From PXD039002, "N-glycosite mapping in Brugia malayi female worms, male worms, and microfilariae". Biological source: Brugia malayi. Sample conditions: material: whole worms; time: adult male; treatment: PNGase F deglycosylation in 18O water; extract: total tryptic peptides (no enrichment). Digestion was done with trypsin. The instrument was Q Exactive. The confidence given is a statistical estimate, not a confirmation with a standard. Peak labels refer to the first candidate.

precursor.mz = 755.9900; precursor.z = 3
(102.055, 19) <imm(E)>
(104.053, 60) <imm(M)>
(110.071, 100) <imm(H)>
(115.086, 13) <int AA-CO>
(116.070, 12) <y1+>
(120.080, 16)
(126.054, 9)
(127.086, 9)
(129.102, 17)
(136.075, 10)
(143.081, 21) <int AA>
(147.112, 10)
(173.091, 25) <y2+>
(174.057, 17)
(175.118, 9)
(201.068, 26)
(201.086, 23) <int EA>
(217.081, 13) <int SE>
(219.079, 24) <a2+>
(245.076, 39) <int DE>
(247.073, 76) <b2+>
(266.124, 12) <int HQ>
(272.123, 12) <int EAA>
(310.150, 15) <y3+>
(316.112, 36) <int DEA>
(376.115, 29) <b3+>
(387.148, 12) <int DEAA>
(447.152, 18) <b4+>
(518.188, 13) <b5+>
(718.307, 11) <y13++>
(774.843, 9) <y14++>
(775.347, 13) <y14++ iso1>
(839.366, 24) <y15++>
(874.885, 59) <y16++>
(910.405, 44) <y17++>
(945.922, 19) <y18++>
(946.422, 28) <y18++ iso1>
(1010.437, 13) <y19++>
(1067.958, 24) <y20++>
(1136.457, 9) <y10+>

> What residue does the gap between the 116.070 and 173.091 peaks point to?
The distance between the peaks is 57.021, which fits the residue mass of glycine (G), 57.021.

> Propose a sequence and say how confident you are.
  MDEAAAELDALEHQSEESHGP: almost certain

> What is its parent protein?
UV excision repair protein RAD23 (bma-rad-23, A0A0K0JSB7), residues 312 to 332.

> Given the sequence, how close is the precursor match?
-0.4 ppm, based on a calculated m/z of 755.9903.

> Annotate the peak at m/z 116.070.
The identity of the m/z 116.070 peak is y1+: the last residue (P), charge 1+.